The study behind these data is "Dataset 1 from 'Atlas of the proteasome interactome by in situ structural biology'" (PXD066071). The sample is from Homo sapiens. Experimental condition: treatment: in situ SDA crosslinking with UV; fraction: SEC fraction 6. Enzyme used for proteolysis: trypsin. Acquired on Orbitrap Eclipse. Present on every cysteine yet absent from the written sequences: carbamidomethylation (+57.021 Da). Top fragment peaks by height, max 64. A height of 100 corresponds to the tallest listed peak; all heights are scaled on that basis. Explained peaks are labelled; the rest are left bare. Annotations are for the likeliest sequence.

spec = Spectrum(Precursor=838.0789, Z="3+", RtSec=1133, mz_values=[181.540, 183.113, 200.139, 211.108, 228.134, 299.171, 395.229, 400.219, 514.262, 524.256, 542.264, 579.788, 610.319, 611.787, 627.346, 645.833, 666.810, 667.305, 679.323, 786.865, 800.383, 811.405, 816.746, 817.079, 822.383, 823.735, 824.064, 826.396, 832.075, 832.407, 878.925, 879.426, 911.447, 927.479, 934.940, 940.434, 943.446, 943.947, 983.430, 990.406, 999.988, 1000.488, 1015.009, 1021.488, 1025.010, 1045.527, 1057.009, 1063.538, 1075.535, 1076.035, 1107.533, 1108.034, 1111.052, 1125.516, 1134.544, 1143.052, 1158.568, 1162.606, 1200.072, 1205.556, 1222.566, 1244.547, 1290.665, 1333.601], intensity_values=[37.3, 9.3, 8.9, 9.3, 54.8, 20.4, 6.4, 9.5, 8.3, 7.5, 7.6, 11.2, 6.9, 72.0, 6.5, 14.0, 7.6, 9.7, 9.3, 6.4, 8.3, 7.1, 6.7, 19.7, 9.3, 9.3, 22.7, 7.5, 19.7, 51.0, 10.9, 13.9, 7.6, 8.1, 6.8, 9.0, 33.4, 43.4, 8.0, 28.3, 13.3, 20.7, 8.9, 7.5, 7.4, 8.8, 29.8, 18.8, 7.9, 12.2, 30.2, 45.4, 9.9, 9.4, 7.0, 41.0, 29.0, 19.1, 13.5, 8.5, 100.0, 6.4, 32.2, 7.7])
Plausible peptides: no peptide assigned